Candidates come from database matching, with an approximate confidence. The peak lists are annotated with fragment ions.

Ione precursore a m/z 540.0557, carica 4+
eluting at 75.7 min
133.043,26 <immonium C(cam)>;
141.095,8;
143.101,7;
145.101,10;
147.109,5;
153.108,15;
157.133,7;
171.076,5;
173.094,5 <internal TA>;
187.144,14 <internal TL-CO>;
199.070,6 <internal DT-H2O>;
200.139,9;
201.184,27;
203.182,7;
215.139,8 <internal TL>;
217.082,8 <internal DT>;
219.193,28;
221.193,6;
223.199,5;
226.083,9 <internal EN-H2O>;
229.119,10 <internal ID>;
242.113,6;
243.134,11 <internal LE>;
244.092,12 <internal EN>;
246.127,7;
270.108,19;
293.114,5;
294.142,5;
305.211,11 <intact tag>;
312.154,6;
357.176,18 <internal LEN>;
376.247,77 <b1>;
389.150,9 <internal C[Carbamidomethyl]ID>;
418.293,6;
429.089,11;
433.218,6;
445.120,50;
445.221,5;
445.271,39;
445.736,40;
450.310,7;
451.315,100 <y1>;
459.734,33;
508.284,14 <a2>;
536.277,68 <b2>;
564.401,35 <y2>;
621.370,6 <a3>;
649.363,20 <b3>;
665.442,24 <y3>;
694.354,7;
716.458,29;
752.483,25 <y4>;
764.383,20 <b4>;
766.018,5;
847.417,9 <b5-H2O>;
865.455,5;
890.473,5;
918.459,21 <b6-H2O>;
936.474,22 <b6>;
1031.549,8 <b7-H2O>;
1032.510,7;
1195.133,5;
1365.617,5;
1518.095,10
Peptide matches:
#1 [iTRAQ8plex]-AC[Carbamidomethyl]IDTALENLSTLK[iTRAQ8plex] - confident
Elemental formula: C79[13C]14H161N23[15N]2O30S; Calculated mass: 2156.1972 Da; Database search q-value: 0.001; Precursor neutral mass: 2156.194 Da; Order not fixed by the main ion series: T5-A6, L7-L10

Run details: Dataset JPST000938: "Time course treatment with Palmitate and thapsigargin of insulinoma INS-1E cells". Organism of origin: Rattus rattus. The sample: material: INS-1E insulinoma cells; strain: INS-1E. The protein sample was treated with trypsin for digestion. Fragment spectra were generated by HCD and measured on LTQ Orbitrap Velos.